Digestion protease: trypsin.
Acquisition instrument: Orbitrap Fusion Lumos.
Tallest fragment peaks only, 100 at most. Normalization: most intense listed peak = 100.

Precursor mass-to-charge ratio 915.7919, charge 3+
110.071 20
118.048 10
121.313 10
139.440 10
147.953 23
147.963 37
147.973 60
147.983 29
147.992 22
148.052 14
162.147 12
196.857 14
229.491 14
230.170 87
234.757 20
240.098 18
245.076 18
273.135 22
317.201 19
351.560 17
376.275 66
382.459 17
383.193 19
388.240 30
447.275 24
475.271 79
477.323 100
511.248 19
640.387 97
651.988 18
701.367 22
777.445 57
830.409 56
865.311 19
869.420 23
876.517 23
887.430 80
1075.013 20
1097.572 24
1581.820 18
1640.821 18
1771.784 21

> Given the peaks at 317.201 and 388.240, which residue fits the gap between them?
Observed 71.039, residue mass 71.037, matched to alanine (A).

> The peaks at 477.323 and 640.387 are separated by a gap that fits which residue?
The observed gap, 163.064, agrees with the residue mass of tyrosine (Y), 163.063.

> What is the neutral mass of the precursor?
Subtract 1.00728 from the m/z and multiply the result by 3: 2744.354 Da.

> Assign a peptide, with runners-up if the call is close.
(tmt)-SASPEEGPLGDEQEDVVHYTK(tmt), 99%

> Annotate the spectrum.
376.275 y1 +K(tmt)
477.323 y2 +T
640.387 y3 +Y
777.445 y4 +H
876.517 y5 +V
317.201 b1 +(tmt)-S
388.240 b2 +A
475.271 b3 +S
701.367 b5 +PE
830.409 b6 +E
887.430 b7 +G
1097.572 b9 +PL
869.420 b7-H2O
447.275 a3
245.076 int DE
383.193 int PLGD
110.071 imm H
230.170 whole tag